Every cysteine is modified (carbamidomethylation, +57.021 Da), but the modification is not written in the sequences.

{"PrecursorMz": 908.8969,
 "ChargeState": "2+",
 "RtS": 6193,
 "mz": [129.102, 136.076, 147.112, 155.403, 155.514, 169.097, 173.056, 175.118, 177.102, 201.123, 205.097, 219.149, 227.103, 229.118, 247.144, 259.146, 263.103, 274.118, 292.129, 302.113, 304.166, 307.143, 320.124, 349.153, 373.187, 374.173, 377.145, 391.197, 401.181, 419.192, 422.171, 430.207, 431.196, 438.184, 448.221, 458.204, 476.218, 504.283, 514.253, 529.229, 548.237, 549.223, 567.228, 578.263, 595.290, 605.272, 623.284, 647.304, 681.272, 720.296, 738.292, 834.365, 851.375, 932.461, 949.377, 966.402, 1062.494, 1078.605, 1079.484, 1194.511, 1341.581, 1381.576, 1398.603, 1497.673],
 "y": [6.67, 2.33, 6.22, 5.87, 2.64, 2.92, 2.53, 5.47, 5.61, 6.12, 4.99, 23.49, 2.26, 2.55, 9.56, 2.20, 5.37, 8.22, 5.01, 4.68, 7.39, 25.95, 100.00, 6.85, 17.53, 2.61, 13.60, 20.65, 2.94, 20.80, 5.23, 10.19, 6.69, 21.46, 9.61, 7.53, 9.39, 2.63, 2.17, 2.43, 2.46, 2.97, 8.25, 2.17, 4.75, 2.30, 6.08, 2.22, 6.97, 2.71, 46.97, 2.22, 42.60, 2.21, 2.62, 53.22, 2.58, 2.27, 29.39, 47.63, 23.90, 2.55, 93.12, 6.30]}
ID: GDFVGFDIDLGNEMCK, 0.99
Mods: only the fixed ones | Molecular formula: C78H117N19O27S2 | Precursor mass error: -0.8 ppm | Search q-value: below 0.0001 | Protein's organism: Escherichia coli | Neutral mass: 1815.779 Da
Fragment assignments: 147.112 = y1+; 307.143 = y2+; 438.184 = y3+; 567.228 = y4+; 681.272 = y5+; 738.292 = y6+; 851.375 = y7+; 1194.511 = y10+; 1341.581 = y11+; 1398.603 = y12+; 1497.673 = y13+; 173.056 = b2+; 320.124 = b3+; 419.192 = b4+; 476.218 = b5+; 623.284 = b6+; 129.102 = y1-H2O+; 949.377 = y8-NH3+; 1381.576 = y12-NH3+; 302.113 = b3-H2O+; 401.181 = b4-H2O+; 458.204 = b5-H2O+; 605.272 = b6-H2O+; 720.296 = b7-H2O+; 292.129 = a3+; 391.197 = a4+; 448.221 = a5+; 595.290 = a6+; 177.102 = internal GF-CO; 201.123 = internal DI-CO; 205.097 = internal GF; 219.149 = internal FV-CO; 229.118 = internal DI; 247.144 = internal FV; 263.103 = internal DF; 304.166 = internal FVG

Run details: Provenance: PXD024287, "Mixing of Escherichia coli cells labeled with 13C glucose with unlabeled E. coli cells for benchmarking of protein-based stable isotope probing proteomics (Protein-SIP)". This sample is of Escherichia coli origin. Conditions of this sample: strain: K-12; material: cell pellet; medium: M9 minimal medium with glucose. Proteolysis: trypsin. MS/MS on Q Exactive Plus, fragmentation by HCD.